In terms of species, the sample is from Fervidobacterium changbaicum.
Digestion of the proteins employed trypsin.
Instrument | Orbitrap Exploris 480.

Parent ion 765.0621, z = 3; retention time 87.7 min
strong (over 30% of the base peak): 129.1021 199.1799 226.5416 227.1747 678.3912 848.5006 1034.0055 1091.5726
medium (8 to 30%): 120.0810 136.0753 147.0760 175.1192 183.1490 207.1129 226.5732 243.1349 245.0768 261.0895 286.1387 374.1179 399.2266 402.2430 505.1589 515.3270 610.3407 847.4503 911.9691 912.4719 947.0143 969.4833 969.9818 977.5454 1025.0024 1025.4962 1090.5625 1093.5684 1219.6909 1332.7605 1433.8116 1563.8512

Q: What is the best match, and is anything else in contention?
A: ILEDEMETLKNEGLYINIR
Reliability: 99%
Next best: none close

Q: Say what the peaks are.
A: 175.1192 [y1], 402.2430 [y3], 515.3270 [y4], 678.3912 [y5], 848.5006 [y7], 977.5454 [y8], 1091.5726 [y9], 1219.6909 [y10], 610.3407 [y10++], 1332.7605 [y11], 1433.8116 [y12], 847.4503 [y14++], 911.9691 [y15++], 969.4833 [y16++], 1034.0055 [y17++], 1090.5625 [y18++], 227.1747 [b2], 1025.0024 [y17-H2O++], 1025.4962 [y17-NH3++], 199.1799 [a2], 243.1349 [internal LE], 245.0768 [internal ED], 261.0895 [internal EM], 374.1179 [internal EDE], 505.1589 [internal EDEM], 136.0753 [imm(Y)], 912.4719 [y15++ 13C], 969.9818 [y16++ 13C]

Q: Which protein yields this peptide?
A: 8-amino-7-ketopelargonate synthase (CBS1_05690, A0ABX5QS44), residues 6 to 24.

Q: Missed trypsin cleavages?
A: Missed after K10; count 1.

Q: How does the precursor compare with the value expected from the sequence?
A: Calculated m/z: 765.0630; error: -1.2 ppm.